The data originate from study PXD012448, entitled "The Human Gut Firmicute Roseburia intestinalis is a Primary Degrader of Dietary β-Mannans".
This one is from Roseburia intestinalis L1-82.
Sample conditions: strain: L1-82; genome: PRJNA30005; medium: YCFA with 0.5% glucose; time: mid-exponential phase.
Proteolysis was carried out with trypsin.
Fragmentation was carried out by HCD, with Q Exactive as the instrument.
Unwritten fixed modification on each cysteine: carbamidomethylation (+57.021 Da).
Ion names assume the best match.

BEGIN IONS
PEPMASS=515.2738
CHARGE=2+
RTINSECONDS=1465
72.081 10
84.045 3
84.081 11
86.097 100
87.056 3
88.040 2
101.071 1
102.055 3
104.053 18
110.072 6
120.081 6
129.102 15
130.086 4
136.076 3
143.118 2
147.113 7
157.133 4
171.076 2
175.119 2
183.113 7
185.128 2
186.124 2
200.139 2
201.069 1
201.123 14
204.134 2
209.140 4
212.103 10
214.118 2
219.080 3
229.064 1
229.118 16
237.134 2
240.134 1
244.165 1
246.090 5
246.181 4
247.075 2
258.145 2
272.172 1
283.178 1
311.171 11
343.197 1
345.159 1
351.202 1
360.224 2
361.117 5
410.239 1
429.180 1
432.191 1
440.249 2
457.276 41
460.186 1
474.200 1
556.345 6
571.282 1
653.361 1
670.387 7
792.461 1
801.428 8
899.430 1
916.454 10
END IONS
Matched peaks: 72.081 imm V, 84.081 imm K-NH3, 86.097 imm L/I, 87.056 imm N, 88.040 imm D, 104.053 imm M, 129.102 y1-H2O, 130.086 y1-NH3, 147.113 y1, 186.124 int NV-CO, 201.123 a2, 212.103 int PN, 214.118 int NV, 219.080 int DM-CO, 229.118 b2, 246.090 int MN, 246.181 y2, 247.075 int DM, 311.171 int NVP, 343.197 y3-NH3, 345.159 int MNV, 360.224 y3, 361.117 int DMN, 410.239 int VPNV, 440.249 y4-NH3, 457.276 y4, 460.186 int DMNV, 474.200 b4, 556.345 y5, 653.361 y6-NH3, 670.387 y6, 801.428 y7, 899.430 y8-NH3, 916.454 y8
Putative peptide: IDMNVPNVK - confident, 99%
PTMs: none | Chemical formula: C44H76N12O14S | Cleavages seen: 8 of 8 | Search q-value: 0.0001 | Protein match: CheC-like family protein (cheC, C7GBT2) | Position in protein: 40-48 | Residues whose order the peaks leave open: none